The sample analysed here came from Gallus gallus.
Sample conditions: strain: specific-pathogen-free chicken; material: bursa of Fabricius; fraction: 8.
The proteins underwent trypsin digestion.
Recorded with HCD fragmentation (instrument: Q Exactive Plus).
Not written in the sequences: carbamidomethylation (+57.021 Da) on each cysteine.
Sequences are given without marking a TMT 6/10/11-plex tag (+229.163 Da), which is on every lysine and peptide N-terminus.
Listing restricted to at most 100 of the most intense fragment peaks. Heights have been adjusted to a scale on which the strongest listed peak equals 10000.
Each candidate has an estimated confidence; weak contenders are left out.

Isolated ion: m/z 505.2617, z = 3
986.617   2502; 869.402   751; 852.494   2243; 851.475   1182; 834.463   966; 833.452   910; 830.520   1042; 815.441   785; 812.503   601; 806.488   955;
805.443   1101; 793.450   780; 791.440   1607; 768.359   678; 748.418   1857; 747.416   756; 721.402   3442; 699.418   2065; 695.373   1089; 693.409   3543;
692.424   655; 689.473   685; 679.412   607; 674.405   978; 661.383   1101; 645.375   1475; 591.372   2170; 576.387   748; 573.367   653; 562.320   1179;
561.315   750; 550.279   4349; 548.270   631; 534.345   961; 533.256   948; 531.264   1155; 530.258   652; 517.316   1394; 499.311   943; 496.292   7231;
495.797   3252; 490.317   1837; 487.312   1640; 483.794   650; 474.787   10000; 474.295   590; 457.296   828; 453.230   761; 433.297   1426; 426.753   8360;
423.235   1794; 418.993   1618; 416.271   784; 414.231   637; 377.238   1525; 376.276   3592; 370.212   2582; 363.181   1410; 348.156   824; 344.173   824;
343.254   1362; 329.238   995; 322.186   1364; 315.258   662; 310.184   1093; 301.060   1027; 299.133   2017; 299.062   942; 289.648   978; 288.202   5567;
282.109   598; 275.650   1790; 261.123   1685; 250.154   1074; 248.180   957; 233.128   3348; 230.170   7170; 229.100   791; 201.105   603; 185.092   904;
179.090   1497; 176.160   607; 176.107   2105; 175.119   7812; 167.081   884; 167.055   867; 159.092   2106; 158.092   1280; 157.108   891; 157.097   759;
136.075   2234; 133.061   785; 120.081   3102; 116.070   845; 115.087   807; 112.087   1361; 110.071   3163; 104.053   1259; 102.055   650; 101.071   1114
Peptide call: VSTQTSMPMFR
Conf.: near certain
Runners-up: none in contention
Theoretical neutral mass: 1512.7632 Da
Precursor error: +0.1 ppm
Matched intensity: 23%
Bonds covered: 10 of 10
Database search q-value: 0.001
Protein match: Sorting nexin-1 (SNX1, A0A1L1S0C5)
Protein positions: 159-169
Taxon: Gallus gallus
Order not shown by the fragments: none
Assignments: y(1) = 175.12; y(2) = 322.19; y(3) = 453.23; y(4) = 550.28; y(6) = 768.36; y(7) = 869.40; b(1) = 329.24; b(2) = 416.27; b(3) = 517.32; b(4) = 645.38; b(6) = 833.45; y(1)-H2O = 157.11; y(1)-NH3 = 158.09; y(4)-NH3 = 533.26; b(3)-H2O = 499.31; b(6)-H2O = 815.44; imm(Q) = 101.07; imm(M) = 104.05; imm(R-NH3) = 112.09; imm(F) = 120.08; intact tag = 230.17